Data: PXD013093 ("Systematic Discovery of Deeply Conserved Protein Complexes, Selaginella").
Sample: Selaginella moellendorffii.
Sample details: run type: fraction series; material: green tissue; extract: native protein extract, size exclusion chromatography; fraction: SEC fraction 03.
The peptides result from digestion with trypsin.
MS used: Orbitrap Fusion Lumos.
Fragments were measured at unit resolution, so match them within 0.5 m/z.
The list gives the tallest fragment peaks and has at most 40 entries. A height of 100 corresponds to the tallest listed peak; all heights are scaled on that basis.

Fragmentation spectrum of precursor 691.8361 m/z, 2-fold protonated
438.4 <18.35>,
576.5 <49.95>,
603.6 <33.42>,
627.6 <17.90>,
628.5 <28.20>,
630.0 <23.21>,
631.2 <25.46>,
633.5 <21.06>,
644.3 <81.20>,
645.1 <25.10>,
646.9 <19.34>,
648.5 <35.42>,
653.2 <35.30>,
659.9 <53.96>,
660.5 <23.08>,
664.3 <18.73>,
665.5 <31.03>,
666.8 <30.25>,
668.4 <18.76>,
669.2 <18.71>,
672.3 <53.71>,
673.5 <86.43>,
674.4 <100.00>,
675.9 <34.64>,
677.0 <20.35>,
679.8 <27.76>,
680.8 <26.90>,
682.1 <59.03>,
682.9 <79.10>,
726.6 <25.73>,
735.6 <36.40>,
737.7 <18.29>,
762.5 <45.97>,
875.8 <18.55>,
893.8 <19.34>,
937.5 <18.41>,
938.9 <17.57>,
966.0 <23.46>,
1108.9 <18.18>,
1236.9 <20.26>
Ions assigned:
| m/z | ion |
|---|---|
| 438.4 | y3 |
| 648.5 | y5 or b6 |
| 682.9 | precursor-H2O(2+) |
| 735.6 | y6 |
| 1236.9 | b11 |
Candidates, best first:
- GLSDM[+15.9949]QSPLYQK	0.90
Modifications: oxidation on M5; Calculated mass: 1381.6548 Da; Error: +2.1 ppm; Explained intensity: 14%; Cleavages seen: 3 of 11; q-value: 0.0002; Stretches of unproven order: G1-Q6, S7-L9, Y10-Q11